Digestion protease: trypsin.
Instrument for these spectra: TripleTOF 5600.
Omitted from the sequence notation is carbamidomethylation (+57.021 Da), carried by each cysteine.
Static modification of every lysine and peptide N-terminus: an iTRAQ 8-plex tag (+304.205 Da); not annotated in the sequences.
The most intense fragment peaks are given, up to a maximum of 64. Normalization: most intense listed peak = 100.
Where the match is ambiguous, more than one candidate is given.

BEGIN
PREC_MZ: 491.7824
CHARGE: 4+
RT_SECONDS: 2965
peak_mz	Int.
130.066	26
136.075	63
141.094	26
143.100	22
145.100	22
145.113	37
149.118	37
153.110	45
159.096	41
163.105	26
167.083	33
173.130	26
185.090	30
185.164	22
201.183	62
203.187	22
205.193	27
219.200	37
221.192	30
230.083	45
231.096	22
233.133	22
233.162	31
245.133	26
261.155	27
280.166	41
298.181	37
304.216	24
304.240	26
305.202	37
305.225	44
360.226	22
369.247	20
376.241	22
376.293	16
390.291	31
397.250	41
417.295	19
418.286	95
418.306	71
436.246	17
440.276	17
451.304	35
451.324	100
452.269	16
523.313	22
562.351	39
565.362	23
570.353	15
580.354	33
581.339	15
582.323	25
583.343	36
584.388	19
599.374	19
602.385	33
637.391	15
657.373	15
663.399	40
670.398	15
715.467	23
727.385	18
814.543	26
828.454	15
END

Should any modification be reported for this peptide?
Yes, this peptide carries oxidation on M9.

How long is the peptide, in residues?
Length: 11 residues.

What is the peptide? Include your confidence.
LPSLVFLYM[Oxidation]EK [strong, 90%]

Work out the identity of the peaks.
y1 451.324, y2 580.354, y3 727.385, b3 602.385, b4 715.467, b5 814.543, y2-H2O 562.351, y3-CH4SO 663.399, imm. Y 136.075

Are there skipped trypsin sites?
No missed sites.

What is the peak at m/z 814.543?
What appears at m/z 814.543 is b5, namely the first 5 residues (LPSLV), charge 1+.

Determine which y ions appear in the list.
y1, y2 and y3.